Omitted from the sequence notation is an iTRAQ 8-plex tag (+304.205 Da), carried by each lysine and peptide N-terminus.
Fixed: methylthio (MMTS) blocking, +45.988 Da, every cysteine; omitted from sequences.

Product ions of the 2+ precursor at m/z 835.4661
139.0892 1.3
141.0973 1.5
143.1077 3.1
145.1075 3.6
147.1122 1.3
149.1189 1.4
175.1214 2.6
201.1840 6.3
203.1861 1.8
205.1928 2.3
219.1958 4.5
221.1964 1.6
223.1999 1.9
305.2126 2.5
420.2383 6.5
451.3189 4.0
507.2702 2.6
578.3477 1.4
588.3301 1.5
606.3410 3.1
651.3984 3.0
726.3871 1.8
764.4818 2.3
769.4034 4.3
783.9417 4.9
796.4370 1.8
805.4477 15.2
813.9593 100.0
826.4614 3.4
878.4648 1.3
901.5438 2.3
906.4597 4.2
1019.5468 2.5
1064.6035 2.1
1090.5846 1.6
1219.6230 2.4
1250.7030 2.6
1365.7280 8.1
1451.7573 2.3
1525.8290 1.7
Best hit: DSVYHLAEK
Reliability: 90%
Chemical formula: C61[13C]14H120N18[15N]2O22 | Calculated monoisotopic mass: 1668.9296 Da | Error: -7.2 ppm | Order taken from the database: none
Peaks accounted for: intact tag 305.2126 | b1 420.2383 | y1 451.3189 | b2 507.2702 | a3 578.3477 | b3-H2O 588.3301 | b3 606.3410 | y3 651.3984 | y4 764.4818 | b4 769.4034 | precursor-H2O++ 826.4614 | a5 878.4648 | y5 901.5438 | b5 906.4597 | b6 1019.5468 | y6 1064.6035 | b7 1090.5846 | b8 1219.6230 | y8 1250.7030

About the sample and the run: The study covers Lupinus albus and Lupinus mutabilis. Experimental condition: material: embryonic axes; time: 96 h in vitro culture; medium: Heller medium. Proteolysis: trypsin. What were the spectra measured on? Q Exactive.